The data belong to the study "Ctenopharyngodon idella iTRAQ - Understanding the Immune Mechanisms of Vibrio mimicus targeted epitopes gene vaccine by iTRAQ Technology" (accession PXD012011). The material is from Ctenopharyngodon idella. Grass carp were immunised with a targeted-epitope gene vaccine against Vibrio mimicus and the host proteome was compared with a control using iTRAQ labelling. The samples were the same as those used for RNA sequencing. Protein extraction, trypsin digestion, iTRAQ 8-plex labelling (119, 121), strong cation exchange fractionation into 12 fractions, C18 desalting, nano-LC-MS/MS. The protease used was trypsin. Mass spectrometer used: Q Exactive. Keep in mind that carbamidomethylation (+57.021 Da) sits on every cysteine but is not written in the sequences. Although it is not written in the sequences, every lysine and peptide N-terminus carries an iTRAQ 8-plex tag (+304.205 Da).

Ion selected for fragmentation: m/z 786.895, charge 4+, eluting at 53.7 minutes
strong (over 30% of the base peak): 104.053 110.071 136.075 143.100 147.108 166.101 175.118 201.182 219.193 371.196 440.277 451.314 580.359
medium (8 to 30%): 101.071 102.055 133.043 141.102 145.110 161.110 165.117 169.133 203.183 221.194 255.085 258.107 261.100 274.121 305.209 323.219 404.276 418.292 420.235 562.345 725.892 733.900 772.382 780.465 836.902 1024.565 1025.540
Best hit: no confident match
Measured neutral mass: 3143.551 Da